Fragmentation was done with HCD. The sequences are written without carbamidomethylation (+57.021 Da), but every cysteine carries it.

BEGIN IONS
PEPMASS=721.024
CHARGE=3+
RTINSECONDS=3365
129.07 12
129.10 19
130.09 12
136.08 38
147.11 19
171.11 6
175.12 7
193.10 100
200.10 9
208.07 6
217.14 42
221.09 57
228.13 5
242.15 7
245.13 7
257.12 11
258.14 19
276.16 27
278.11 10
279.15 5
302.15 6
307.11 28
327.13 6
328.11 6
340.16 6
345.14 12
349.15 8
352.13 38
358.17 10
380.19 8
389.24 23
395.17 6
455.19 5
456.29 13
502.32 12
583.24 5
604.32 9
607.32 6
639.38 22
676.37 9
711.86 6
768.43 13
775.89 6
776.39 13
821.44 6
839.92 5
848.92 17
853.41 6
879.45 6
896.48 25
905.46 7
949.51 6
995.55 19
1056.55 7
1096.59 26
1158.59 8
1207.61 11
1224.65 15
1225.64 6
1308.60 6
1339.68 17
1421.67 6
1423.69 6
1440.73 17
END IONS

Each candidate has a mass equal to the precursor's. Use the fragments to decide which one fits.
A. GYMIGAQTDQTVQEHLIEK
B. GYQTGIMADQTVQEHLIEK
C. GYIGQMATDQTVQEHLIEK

A = GYMIGAQTDQTVQEHLIEK. Matched ions (b and y): 16 for A, 13 for B and 13 for C.

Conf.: 99%
Ions assigned:
y1 147.11
y2 276.16
y3 389.24
y4 502.32
y5 639.38
y6 768.43
y7 896.48
y8 995.55
y9 1096.59
y10 1224.65
y11 1339.68
y12 1440.73
y15++ 848.92
y16++ 905.46
b2 221.09
b3 352.13
y1-H2O 129.10
y1-NH3 130.09
y2-H2O 258.14
y7-NH3 879.45
y10-NH3++ 604.32
y12-NH3 1423.69
y12-H2O++ 711.86
y13-H2O++ 775.89
y13-NH3++ 776.39
y15-H2O++ 839.92
a2 193.10
internal GA 129.07
internal IG 171.11
internal AQ 200.10
internal MI-CO 217.14
internal VQ 228.13
internal IGA 242.15
internal MI 245.13
internal GAQ 257.12
internal MIG 302.15
internal QTD-H2O 327.13
internal QTD 345.14
internal GAQT 358.17
internal EHL 380.19
internal QEH 395.17
Y immonium 136.08